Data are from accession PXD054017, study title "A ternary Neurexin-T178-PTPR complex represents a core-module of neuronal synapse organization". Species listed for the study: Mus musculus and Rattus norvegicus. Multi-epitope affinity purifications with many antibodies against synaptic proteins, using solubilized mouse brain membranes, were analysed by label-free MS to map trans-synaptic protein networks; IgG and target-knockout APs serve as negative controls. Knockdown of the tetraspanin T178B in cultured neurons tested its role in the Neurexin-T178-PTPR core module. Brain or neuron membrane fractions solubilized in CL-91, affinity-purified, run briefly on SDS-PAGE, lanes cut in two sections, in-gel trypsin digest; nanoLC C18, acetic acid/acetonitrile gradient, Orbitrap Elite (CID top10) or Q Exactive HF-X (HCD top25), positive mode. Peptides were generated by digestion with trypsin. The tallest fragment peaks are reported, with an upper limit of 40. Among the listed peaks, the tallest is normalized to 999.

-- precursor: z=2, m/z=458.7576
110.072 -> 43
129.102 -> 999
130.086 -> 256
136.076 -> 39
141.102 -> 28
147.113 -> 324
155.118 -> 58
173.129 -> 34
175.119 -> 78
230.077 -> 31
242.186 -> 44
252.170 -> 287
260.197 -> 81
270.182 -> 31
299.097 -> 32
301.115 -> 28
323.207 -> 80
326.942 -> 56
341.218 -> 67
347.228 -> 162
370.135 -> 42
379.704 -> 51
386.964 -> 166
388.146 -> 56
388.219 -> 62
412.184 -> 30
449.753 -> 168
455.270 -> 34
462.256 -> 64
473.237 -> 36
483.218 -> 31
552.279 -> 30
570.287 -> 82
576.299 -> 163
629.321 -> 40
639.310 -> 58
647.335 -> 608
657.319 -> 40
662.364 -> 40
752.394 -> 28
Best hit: (+27.99)-LKANDSLK (fairly confident, 90%)
Molecular formula: C39H69N11O14
Calculated mass: 915.5025 Da
Error: -2.1 ppm
Share of listed intensity explained: 84%
Bonds covered: 7 of 7
Observed mass: 915.501 Da
Assignments: 129.10 is y1-H2O, 130.09 is y1-NH3, 147.11 is y1, 230.08 is internal-ND, 242.19 is a2, 252.17 is b2-H2O, 260.20 is y2, 270.18 is b2, 301.12 is internal-AND, 323.21 is b3-H2O, 341.22 is b3, 347.23 is y3, 379.70 is y7-NH3^2, 388.15 is internal-ANDS, 388.22 is y7^2, 449.75 is parent-H2O^2, 462.26 is y4, 552.28 is b5-H2O, 570.29 is b5, 576.30 is y5, 629.32 is y6-H2O, 639.31 is b6-H2O, 647.34 is y6, 657.32 is b6, 752.39 is b7-H2O